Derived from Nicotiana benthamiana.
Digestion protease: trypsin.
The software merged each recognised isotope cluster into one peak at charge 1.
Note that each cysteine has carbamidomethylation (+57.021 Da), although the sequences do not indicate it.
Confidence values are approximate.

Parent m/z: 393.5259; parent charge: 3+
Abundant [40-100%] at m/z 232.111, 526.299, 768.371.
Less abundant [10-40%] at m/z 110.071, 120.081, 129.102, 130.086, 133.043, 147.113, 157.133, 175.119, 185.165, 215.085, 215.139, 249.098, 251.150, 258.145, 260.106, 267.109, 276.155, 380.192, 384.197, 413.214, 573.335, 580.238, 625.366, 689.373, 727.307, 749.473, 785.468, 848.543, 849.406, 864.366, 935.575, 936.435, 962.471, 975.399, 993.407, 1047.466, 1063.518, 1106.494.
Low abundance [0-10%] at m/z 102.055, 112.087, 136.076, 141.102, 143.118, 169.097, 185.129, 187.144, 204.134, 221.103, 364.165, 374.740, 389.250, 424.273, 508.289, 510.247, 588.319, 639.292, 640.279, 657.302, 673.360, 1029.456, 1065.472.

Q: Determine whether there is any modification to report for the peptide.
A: None to report.

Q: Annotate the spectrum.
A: [(110.071, "imm. H"), (133.043, "imm. C(cam)"), (936.435, "y7"), (1047.466, "y8-H2O"), (175.119, "y1"), (215.139, "a2"), (689.373, "y5"), (849.406, "y6"), (389.250, "y3"), (136.076, "imm. Y"), (1065.472, "y8"), (102.055, "imm. E"), (112.087, "imm. R-NH3")]

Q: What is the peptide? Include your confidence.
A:
  LESCYHTIR, probability 99%